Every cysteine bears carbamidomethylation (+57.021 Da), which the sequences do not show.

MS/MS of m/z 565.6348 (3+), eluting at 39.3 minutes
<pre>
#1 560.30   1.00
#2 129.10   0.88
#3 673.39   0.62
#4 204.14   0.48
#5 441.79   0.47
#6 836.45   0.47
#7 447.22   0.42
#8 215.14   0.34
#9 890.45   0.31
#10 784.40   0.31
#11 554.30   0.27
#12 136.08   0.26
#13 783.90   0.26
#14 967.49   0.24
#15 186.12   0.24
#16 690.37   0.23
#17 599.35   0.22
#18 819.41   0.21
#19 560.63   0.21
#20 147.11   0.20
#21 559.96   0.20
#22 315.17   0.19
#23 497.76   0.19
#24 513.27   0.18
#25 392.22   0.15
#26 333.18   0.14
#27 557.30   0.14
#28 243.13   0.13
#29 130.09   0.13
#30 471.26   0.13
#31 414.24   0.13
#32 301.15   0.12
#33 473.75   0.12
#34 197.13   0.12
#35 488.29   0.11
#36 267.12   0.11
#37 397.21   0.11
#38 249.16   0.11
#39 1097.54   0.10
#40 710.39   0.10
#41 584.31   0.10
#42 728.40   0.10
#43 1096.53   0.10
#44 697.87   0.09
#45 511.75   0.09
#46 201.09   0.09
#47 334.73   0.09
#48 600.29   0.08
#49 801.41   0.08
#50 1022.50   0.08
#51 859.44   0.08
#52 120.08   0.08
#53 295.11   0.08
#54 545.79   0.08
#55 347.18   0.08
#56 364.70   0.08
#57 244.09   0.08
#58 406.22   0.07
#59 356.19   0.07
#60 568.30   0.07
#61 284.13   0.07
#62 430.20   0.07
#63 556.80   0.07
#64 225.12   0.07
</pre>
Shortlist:
1) KGDIGKEMYIINEGK: near certain
Modifications: none
Precursor mass error: +6.9 ppm
Protein match: Cyclic nucleotide-gated channel alpha-3 (CNGA3, Q16281)
Taxon: Homo sapiens
Precursor neutral mass: 1693.883 Da
Residues the ladder does not order: none
Peak assignments:
y5 560.30
y1-H2O 129.10
y6 673.39
y2 204.14
y7 836.45
y4 447.22
y14^2+ M+1 784.40
immonium Y 136.08
y14^2+ 783.90
y8 967.49
b2 186.12
b6 599.35
y1 147.11
p-NH3^3+ 559.96
y3-H2O 315.17
y3 333.18
y1-NH3 130.09
b5 471.26
b4 414.24
b3 301.15
MY-CO internal 267.12
b4-NH3 397.21
y9 M+1 1097.54
b7-H2O 710.39
b7 728.40
y9 1096.53
y12^2+ 697.87
b9^2+ 511.75
b9 1022.50
b8 859.44
MY internal 295.11
b7^2+ 364.70
NE internal 244.09
b7-NH3^2+ 356.19
b10^2+ 568.30
b3-NH3 284.13
y4-NH3 430.20

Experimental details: This one is from Homo sapiens. Enzyme: trypsin. Which fragmentation method? HCD.